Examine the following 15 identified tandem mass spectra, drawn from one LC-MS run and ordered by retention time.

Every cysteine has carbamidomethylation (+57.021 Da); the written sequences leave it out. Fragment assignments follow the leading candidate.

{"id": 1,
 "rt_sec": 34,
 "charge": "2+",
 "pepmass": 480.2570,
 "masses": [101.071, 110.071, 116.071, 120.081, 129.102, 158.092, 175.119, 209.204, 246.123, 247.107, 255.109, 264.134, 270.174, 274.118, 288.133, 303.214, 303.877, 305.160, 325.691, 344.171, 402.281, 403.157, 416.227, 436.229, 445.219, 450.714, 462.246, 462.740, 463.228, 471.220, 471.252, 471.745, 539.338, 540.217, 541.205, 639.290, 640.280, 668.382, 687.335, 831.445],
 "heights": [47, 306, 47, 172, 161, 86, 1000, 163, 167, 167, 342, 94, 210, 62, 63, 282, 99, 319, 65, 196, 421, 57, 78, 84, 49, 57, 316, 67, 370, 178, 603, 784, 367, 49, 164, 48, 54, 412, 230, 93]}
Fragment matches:
  101.071 a_1
  110.071 imm. H
  158.092 y_1-NH3
  175.119 y_1
  264.134 a_2
  270.174 y_4^2+
  274.118 b_2-H2O
  303.214 y_2
  325.691 y_5-H2O^2+
  402.281 y_3
  403.157 b_3-H2O
  416.227 y_6^2+
  471.252 precursor-H2O^2+
  471.745 precursor-NH3^2+
  539.338 y_4
  540.217 b_4-H2O
  541.205 b_4-NH3
  639.290 b_5-H2O
  668.382 y_5
  831.445 y_6
Potential peptides:
- QYEHVKR (confidence 99%)
PTMs: none | Molecular formula: C42H66N14O12 | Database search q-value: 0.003

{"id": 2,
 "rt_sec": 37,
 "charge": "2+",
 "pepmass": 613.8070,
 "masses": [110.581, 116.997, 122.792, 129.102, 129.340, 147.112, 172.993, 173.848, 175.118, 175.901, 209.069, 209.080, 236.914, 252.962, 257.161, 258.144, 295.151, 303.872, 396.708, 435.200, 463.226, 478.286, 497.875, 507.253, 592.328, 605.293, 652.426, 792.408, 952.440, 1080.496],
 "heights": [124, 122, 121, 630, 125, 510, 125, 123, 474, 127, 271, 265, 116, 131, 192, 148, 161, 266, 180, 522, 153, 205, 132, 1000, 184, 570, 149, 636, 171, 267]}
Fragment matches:
  129.102 y_1-H2O
  147.112 y_1
  257.161 y_2-H2O
  258.144 y_2-NH3
  396.708 b_7^2+
  435.200 y_3
  478.286 b_4
  592.328 b_5
  605.293 precursor-NH3^2+
  792.408 b_7
  952.440 b_8
  1080.496 b_9
Potential peptides:
- RALHNAECQK (confidence 99%)
PTMs: only the fixed ones | Molecular formula: C49H83N19O16S | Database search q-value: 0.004

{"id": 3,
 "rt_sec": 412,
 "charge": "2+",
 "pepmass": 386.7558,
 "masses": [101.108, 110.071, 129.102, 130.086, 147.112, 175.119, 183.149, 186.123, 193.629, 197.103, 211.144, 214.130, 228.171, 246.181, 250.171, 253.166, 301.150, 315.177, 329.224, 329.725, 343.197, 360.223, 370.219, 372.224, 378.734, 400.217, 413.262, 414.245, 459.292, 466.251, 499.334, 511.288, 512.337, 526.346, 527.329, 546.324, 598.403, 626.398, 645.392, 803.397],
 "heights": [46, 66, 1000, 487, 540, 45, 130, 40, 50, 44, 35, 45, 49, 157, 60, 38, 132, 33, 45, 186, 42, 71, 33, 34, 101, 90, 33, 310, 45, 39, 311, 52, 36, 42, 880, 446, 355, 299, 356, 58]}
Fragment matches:
  101.108 imm. K
  129.102 y_1-H2O
  130.086 y_1-NH3
  147.112 y_1
  197.103 b_2-NH3
  214.130 b_2
  228.171 y_2-H2O
  246.181 y_2
  315.177 b_3
  414.245 b_4
  499.334 a_5
  527.329 b_5
  598.403 a_6
  626.398 b_6
Potential peptides:
- GRTVIVK (confidence 98%)
PTMs: none | Molecular formula: C34H65N11O9 | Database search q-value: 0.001

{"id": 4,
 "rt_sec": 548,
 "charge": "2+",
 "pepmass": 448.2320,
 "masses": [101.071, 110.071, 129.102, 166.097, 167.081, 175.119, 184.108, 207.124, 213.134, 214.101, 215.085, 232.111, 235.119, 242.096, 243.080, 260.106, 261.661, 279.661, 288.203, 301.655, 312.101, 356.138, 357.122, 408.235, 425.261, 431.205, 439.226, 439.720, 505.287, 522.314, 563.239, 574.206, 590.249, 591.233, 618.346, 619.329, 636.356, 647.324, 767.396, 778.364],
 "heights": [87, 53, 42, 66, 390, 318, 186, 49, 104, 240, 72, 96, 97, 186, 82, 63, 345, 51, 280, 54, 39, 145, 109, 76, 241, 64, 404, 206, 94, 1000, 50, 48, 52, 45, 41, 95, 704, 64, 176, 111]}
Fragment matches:
  101.071 a_1
  110.071 imm. H
  175.119 y_1
  207.124 internal PH-CO
  232.111 a_2
  235.119 internal PH
  242.096 b_2-H2O
  243.080 b_2-NH3
  260.106 b_2
  261.661 y_4^2+
  288.203 y_2
  356.138 b_3-H2O
  357.122 b_3-NH3
  408.235 y_3-NH3
  425.261 y_3
  439.226 precursor-H2O^2+
  439.720 precursor-NH3^2+
  505.287 y_4-NH3
  522.314 y_4
  590.249 b_5-H2O
  591.233 b_5-NH3
  619.329 y_5-NH3
  636.356 y_5
  767.396 y_6
Potential peptides:
- QMNPHIR (confidence 99%)
PTMs: none | Molecular formula: C37H62N14O10S | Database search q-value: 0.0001

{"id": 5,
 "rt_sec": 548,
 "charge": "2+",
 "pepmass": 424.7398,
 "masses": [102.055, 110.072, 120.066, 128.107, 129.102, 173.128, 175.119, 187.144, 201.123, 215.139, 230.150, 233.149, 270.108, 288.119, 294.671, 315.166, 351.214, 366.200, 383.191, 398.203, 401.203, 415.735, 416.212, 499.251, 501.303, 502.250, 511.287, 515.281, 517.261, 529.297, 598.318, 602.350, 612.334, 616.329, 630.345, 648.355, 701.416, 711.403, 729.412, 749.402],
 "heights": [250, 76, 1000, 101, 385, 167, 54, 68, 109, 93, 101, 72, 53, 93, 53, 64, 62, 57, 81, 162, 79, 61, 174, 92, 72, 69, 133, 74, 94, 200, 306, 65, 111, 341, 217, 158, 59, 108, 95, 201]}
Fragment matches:
  102.055 y_1-H2O
  120.066 y_1
  173.128 a_2
  201.123 b_2
  215.139 y_2-H2O
  230.150 internal TK
  233.149 y_2
  270.108 internal GET-H2O
  288.119 internal GET
  315.166 internal KGE
  366.200 y_7-H2O^2+
  401.203 internal GETL
  415.735 precursor-H2O^2+
  416.212 internal TKGE
  502.250 y_5-H2O
  515.281 b_5
  598.318 b_6-H2O
  616.329 b_6
  630.345 y_6-H2O
  648.355 y_6
  701.416 a_7
  711.403 b_7-H2O
  729.412 b_7
  749.402 y_7
Potential peptides:
- VTKGETLT (confidence 99%)
PTMs: none | Molecular formula: C36H65N9O14 | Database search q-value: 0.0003

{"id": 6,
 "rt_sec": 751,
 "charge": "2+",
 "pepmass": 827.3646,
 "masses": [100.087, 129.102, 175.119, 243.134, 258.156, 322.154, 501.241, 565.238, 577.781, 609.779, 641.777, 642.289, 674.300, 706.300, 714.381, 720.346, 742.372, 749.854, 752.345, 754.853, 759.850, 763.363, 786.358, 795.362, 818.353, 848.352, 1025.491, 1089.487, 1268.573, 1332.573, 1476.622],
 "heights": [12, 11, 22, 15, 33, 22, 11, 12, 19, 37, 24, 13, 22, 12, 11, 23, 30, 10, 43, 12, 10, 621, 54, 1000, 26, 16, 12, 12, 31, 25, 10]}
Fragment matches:
  175.119 y_1
  243.134 b_2
  258.156 y_2-CH4SO
  322.154 y_2
  501.241 y_4-CH4SO
  565.238 y_4
  609.779 y_10-CH4SO^2+
  641.777 y_10^2+
  674.300 y_11-CH4SO^2+
  706.300 y_11^2+
  714.381 a_6
  742.372 b_6
  795.362 precursor-CH4SO^2+
  818.353 precursor-H2O^2+
  848.352 y_7-CH4SO
  1025.491 b_9-CH4SO
  1089.487 b_9
  1268.573 b_11-CH4SO
  1332.573 b_11
Potential peptides:
- IEEVRDAM[+15.9949]ENEM[+15.9949]R (confidence 90%)
PTMs: oxidation on M8 and oxidation on M12 | Molecular formula: C64H108N20O27S2 | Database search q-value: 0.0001

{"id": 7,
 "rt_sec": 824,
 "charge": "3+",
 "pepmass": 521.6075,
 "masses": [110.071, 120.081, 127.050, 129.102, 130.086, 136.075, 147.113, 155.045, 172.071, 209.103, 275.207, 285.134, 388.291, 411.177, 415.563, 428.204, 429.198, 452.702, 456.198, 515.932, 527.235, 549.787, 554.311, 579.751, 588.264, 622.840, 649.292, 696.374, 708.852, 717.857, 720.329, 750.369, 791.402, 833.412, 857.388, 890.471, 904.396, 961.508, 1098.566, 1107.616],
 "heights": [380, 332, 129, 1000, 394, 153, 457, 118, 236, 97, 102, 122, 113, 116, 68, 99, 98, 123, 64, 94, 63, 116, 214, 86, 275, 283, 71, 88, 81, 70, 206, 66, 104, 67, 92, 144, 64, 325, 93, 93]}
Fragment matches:
  110.071 imm. H
  120.081 imm. F
  129.102 y_1-H2O
  130.086 y_1-NH3
  136.075 imm. Y
  147.113 y_1
  155.045 b_2-NH3
  172.071 b_2
  209.103 internal HA
  275.207 y_2
  285.134 internal FH
  388.291 y_3
  415.563 y_10^3+
  428.204 a_4
  456.198 b_4
  515.932 precursor-NH3^3+
  527.235 b_5
  554.311 y_9^2+
  579.751 b_10-NH3^2+
  588.264 b_10^2+
  622.840 y_10^2+
  696.374 y_11^2+
  708.852 b_12^2+
  1107.616 y_9
Potential peptides:
- GNFHAVYRDDLKK (confidence 99%)
PTMs: none | Molecular formula: C70H107N21O20 | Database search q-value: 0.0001

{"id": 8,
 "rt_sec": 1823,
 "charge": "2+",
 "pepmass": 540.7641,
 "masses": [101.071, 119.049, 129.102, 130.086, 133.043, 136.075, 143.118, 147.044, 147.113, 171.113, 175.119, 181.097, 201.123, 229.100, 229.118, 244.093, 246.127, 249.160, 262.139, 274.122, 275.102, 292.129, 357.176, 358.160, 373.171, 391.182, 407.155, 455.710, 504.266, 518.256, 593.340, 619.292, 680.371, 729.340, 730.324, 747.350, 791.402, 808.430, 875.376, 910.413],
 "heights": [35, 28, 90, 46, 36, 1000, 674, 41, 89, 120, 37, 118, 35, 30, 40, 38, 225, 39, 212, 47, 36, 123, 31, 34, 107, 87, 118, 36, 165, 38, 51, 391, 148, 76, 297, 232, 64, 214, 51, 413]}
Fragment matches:
  101.071 imm. Q
  129.102 y_1-H2O
  130.086 y_1-NH3
  136.075 imm. Y
  143.118 a_2
  147.113 y_1
  171.113 b_2
  201.123 internal DL-CO
  229.118 internal DL
  244.093 internal QD
  262.139 y_2
  292.129 internal YQ
  357.176 internal QDL
  358.160 internal DLE
  373.171 y_3-H2O
  391.182 y_3
  407.155 internal YQD
  455.710 y_7^2+
  504.266 y_4
  619.292 y_5
  729.340 y_6-H2O
  730.324 y_6-NH3
  747.350 y_6
  910.413 y_7
Potential peptides:
- GLYQDLEDK (confidence 99%)
PTMs: none | Molecular formula: C47H73N11O18 | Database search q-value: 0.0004

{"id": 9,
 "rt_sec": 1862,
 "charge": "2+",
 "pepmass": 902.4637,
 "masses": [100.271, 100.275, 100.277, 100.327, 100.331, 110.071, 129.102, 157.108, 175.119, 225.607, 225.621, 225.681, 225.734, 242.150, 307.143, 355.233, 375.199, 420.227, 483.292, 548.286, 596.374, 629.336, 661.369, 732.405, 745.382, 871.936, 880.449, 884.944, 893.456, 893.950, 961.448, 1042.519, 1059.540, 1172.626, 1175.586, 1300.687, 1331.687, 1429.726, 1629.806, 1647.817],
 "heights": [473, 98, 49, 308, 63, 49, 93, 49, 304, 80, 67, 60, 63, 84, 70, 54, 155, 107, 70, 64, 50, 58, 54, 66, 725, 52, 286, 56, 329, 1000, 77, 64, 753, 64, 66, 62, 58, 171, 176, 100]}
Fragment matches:
  157.108 y_1-H2O
  175.119 y_1
  242.150 internal LQ
  375.199 y_3
  629.336 b_6
  745.382 y_6
  893.456 precursor-H2O^2+
  893.950 precursor-NH3^2+
  961.448 y_8
  1042.519 b_10-NH3
  1059.540 b_10
  1172.626 b_11
  1175.586 y_10
  1300.687 b_12
  1331.687 y_12
  1429.726 b_13
  1629.806 b_15
  1647.817 y_15
Potential peptides:
- RSTQGVTLTDLQEAER (confidence 99%)
PTMs: none | Molecular formula: C73H126N24O29 | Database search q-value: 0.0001

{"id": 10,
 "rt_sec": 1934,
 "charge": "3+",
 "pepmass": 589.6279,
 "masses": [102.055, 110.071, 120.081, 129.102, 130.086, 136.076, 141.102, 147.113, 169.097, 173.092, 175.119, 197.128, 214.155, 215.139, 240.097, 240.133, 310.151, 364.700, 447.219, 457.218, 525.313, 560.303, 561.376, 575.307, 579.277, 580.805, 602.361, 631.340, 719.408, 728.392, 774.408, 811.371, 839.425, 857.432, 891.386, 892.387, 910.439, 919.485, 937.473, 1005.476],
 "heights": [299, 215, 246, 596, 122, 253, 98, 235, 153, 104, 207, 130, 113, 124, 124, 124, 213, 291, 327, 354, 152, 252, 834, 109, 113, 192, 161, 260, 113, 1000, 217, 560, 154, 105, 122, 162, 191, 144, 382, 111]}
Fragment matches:
  102.055 imm. E
  110.071 imm. H
  120.081 imm. F
  129.102 y_1-H2O
  130.086 y_1-NH3
  141.102 internal PA-CO
  147.113 y_1
  169.097 internal PA
  173.092 b_2
  310.151 b_3
  364.700 y_7^2+
  447.219 y_4
  457.218 b_4
  560.303 y_5
  631.340 y_6
  728.392 y_7
  811.371 b_8
  839.425 y_8-H2O
  857.432 y_8
  910.439 b_9
Potential peptides:
- TAHFPAEGVEPALGNEK (confidence 99%)
PTMs: none | Molecular formula: C78H119N21O26 | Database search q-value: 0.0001

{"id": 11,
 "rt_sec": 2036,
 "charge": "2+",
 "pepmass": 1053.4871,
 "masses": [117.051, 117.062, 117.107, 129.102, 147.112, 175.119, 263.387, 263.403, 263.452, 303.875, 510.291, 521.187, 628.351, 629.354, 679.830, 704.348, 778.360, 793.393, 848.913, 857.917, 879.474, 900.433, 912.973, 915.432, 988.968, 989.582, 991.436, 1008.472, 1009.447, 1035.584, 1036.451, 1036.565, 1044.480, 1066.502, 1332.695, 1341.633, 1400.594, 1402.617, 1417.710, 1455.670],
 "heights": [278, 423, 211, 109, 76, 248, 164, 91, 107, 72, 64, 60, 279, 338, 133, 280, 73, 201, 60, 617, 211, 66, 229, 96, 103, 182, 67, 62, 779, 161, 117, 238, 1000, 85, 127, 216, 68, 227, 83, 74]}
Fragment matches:
  175.119 y_1
  521.187 b_4
  679.830 y_12^2+
  704.348 y_6
  793.393 y_14^2+
  848.913 y_15-H2O^2+
  857.917 y_15^2+
  915.432 y_16^2+
  988.968 y_17^2+
  1044.480 precursor-H2O^2+
  1341.633 y_12-NH3
  1402.617 b_12
  1455.670 b_13-H2O
Potential peptides:
- EFDELNPSAQRDACLNAR (confidence 90%)
PTMs: only the fixed ones | Molecular formula: C86H136N28O32S | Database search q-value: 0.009

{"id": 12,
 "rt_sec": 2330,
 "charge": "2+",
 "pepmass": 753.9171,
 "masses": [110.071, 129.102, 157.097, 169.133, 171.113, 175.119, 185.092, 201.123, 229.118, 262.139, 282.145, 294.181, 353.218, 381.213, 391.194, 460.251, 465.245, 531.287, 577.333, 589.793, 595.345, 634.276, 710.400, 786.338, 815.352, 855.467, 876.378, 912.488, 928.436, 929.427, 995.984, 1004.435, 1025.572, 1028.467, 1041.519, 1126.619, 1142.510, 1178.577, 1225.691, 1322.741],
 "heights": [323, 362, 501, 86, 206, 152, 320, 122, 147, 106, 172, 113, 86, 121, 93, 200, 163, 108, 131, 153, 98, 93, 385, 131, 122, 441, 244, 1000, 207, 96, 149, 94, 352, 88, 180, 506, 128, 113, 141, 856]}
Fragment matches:
  157.097 a_2
  171.113 internal LG
  175.119 y_1
  185.092 b_2
  201.123 internal VT
  282.145 b_3
  294.181 internal PPV
  353.218 a_4
  381.213 b_4
  460.251 y_4
  531.287 y_5
  577.333 b_6-H2O
  595.345 b_6
  710.400 y_14^2+
  855.467 y_8
  912.488 y_9
  1025.572 y_10
  1126.619 y_11
  1225.691 y_12
  1322.741 y_13
Potential peptides:
- SPPVTLGPNLAPTSR (confidence 99%)
PTMs: none | Molecular formula: C66H111N19O21 | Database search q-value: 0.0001

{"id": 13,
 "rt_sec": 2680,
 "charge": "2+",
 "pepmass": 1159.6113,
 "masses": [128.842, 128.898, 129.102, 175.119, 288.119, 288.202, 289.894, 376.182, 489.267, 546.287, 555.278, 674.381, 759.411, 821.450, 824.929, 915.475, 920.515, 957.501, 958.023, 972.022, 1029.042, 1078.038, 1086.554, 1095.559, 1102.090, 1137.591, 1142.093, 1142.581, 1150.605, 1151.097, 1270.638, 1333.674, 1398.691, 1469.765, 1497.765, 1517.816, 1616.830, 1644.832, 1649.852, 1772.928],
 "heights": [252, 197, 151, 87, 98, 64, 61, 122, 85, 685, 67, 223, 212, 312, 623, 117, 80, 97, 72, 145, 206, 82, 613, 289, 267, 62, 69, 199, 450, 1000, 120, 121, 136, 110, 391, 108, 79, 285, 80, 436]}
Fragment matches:
  129.102 y_1-H2O
  288.119 b_3
  376.182 y_3
  489.267 y_4
  546.287 y_5
  555.278 b_6-H2O
  674.381 y_6
  759.411 y_13^2+
  821.450 y_7
  915.475 b_17^2+
  920.515 y_8
  957.501 b_9
  972.022 b_18^2+
  1029.042 b_19^2+
  1078.038 b_20-NH3^2+
  1086.554 b_20^2+
  1102.090 y_20^2+
  1142.581 b_11
  1150.605 precursor-H2O^2+
  1151.097 precursor-NH3^2+
  1270.638 b_12
  1398.691 b_13
  1469.765 a_14
  1497.765 b_14
  1517.816 y_13
  1616.830 a_15
  1644.832 b_15
  1772.928 b_16
Potential peptides:
- DATLTALDRGQQQVFKGLNDK (confidence 99%)
PTMs: none | Molecular formula: C99H164N30O34 | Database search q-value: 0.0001

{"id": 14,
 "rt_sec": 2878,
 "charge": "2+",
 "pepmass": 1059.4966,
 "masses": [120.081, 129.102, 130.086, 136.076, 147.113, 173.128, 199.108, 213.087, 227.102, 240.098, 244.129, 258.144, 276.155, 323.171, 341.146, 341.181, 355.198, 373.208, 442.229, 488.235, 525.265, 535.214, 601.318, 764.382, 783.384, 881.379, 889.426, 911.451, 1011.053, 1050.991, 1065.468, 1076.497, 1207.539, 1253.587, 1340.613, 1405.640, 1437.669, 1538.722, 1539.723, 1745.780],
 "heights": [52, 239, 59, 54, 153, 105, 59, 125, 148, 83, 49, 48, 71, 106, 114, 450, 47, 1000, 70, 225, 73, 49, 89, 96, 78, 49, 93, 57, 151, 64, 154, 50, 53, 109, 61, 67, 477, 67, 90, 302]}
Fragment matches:
  120.081 imm. F
  129.102 y_1-H2O
  130.086 y_1-NH3
  136.076 imm. Y
  147.113 y_1
  199.108 internal TP
  213.087 internal PD
  227.102 internal PE
  240.098 b_2
  244.129 internal DK
  258.144 y_2-H2O
  276.155 y_2
  341.146 b_3
  341.181 internal PDK
  355.198 y_3-H2O
  373.208 y_3
  442.229 internal TPDK
  488.235 y_4
  525.265 internal PDKPS
  535.214 b_5-H2O
  601.318 y_5
  764.382 y_6
  783.384 y_13^2+
  889.426 y_15^2+
  911.451 y_7
  1050.991 precursor-NH3^2+
  1076.497 b_10
  1207.539 b_11
  1253.587 y_10
  1340.613 y_11
  1437.669 y_12
  1745.780 b_15
Potential peptides:
- [-17.0265]-QQTPDKPSPNMFYIDPEK (confidence 99%)
PTMs: cyclisation to pyroglutamate on the N-terminus | Molecular formula: C95H140N22O31S | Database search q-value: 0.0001

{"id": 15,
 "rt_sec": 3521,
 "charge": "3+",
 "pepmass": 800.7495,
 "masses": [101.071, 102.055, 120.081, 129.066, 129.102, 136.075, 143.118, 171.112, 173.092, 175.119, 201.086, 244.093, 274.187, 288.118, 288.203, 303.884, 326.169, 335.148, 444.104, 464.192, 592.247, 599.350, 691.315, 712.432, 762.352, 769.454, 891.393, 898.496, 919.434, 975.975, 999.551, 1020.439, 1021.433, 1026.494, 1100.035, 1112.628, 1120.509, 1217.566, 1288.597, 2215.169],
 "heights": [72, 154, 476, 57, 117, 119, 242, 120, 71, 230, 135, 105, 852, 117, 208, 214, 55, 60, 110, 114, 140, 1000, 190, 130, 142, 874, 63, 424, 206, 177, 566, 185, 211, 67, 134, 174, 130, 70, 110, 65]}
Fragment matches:
  102.055 imm. E
  120.081 imm. F
  143.118 a_2
  171.112 b_2
  175.119 y_1
  244.093 internal NE
  274.187 y_2
  288.118 internal TEG
  326.169 internal PLD
  599.350 y_5
  712.432 y_6
  769.454 y_7
  898.496 y_8
  999.551 y_9
  1112.628 y_10
  1217.566 b_11
  1288.597 b_12
Potential peptides:
- GLNEDELLDFAALTEGLPLDVR (confidence 90%)
PTMs: none | Molecular formula: C106H170N26O37 | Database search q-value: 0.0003
Further peaks fit a co-eluting peptide: M[+15.9949]ESDLTQLQSEVEEAVQECR/3 at m/z 799.69, with y_2 335.148, y_3 464.192, y_4 592.247, y_5 691.315, y_6 762.352, y_7 891.393, y_8 1020.439

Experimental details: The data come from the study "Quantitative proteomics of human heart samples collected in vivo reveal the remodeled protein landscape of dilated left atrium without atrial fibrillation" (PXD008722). Derived from Homo sapiens. Deep label-free proteomics of cardiac biopsies taken during mitral valve surgery from patients with mitral valve regurgitation and dilated left atrium but no atrial fibrillation, comparing right atrium, left atrium and left ventricle. These runs cover only right atrial biopsies from three individuals, each pre-fractionated into 12 high-pH fractions. Sample details: material: right atrium biopsy; clinical group: mitral valve regurgitation; fraction: 10. Peptides were produced with trypsin as the protease. Spectra from Q Exactive, fragmentation method HCD.